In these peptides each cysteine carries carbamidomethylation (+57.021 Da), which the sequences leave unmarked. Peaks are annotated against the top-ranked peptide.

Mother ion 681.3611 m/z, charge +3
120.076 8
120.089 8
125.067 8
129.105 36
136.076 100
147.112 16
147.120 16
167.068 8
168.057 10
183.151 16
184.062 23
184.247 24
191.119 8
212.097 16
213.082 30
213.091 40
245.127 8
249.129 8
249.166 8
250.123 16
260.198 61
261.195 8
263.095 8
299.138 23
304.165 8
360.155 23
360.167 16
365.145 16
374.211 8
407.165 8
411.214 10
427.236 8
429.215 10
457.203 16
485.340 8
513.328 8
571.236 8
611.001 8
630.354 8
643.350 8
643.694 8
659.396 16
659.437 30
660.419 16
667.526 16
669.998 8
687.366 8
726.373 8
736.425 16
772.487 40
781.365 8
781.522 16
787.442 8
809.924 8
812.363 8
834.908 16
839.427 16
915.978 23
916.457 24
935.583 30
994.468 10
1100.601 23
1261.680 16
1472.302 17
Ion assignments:
ion	m/z
y1	147.112
y2	260.198
y6	659.396
y7	772.487
y8	935.583
y10	1261.680
y12(2+)	736.425
y13(2+)	809.924
y15(2+)	915.978
b2	212.097
b5	571.236
b7	781.365
b4-NH3	407.165
int(PDF)	360.155
int(PPDF)	457.203
imm(Y)	136.076
Proposed sequence: NPPDFPIYYYLGVKDIK 0.99
Elemental formula: C100H144N20O26 | Explained intensity: 38% | Cleavages seen: 9 of 16 | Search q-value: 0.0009 | Order taken from the database: N1-P2, P3-D4, P6-I7, G12-D15

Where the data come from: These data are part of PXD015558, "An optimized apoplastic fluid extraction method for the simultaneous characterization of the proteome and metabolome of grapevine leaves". In terms of species, the sample is from Vitis vinifera. Apoplastic fluid from vacuum-infiltrated leaves; proteins precipitated with ammonium acetate in methanol, separated by 1D gel into two fractions, in-gel trypsin digestion; nanoLC425 Eksigent coupled to a TripleTOF 6600, search against NCBI Vitis vinifera. Recorded for this sample: material: leaf apoplastic fluid; extract: apoplastic proteins, methanol/ammonium acetate precipitated, in-gel trypsin digest. Proteolysis was carried out with trypsin. Instrument for these spectra: TripleTOF 6600.